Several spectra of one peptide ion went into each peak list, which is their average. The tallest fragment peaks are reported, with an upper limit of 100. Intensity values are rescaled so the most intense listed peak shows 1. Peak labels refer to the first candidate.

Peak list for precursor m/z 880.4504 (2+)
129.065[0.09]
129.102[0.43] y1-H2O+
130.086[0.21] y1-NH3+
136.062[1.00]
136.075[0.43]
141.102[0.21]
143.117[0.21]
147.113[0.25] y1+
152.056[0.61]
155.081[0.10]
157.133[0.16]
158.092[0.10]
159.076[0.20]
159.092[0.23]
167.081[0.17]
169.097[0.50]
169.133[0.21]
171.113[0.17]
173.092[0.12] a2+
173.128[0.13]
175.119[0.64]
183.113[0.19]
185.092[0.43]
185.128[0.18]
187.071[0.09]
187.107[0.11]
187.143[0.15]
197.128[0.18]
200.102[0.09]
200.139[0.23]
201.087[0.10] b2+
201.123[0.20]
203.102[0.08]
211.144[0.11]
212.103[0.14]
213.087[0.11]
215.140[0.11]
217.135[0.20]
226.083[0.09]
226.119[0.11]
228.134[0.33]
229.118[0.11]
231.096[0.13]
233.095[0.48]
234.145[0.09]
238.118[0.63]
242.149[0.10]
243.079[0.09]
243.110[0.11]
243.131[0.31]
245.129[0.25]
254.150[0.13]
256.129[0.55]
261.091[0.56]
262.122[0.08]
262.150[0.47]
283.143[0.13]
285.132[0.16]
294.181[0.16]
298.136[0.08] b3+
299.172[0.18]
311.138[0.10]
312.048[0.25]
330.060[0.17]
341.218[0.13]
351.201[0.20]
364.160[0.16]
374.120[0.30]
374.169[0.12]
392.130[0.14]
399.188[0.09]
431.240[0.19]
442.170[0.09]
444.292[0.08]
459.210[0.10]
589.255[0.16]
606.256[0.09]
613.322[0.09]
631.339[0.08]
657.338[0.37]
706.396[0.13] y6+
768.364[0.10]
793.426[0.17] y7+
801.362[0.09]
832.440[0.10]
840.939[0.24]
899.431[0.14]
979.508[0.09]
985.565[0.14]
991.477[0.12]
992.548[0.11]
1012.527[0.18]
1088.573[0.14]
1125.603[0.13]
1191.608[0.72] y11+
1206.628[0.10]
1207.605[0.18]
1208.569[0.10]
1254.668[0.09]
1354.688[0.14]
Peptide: AEPASLPVSDSPFMALK
How sure: probable, 90%
Runners-up: none close
Order not shown by the fragments: A1-E2, A4-L6, P7-D10, P12-L16

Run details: Species of origin: Escherichia coli. Frag. method: HCD.